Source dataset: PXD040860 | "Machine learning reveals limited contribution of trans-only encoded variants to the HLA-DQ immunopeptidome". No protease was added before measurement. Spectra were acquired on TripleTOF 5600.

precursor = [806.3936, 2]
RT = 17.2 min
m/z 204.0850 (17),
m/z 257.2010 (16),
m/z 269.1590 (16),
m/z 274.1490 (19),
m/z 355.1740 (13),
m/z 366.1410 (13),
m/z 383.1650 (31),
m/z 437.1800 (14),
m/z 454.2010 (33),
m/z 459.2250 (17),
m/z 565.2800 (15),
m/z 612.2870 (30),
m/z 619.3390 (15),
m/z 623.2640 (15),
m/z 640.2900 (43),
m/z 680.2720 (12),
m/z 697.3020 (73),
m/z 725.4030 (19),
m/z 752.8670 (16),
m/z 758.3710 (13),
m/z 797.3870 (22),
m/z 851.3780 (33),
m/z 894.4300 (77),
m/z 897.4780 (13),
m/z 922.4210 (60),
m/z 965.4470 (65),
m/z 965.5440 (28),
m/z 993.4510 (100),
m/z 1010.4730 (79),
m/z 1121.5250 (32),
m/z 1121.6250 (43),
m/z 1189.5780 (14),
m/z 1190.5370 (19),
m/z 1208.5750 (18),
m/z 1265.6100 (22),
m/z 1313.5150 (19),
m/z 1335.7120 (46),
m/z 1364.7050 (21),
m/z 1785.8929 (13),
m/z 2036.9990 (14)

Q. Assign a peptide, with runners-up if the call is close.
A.
#1 [-17.0265]-QRDAWGPGAAKSGVGTA - 99%

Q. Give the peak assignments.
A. a3 at 355.17; b3-NH3 at 366.14; b3 at 383.17; b4-NH3 at 437.18; b4 at 454.20; a5 at 612.29; y7 at 619.34; b5-NH3 at 623.26; b5 at 640.29; b6-NH3 at 680.27; b6 at 697.30; b16-H2O 2+ at 752.87; p-H2O 2+ at 797.39; b8 at 851.38; a9 at 894.43; y11-H2O at 897.48; b9 at 922.42; a10 at 965.45; b10 at 993.45; b11 at 1121.53; b12-H2O at 1190.54; b12 at 1208.58; b13 at 1265.61

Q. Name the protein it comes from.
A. Transferrin receptor protein 1 (TFRC, P02786), residues 408 to 424.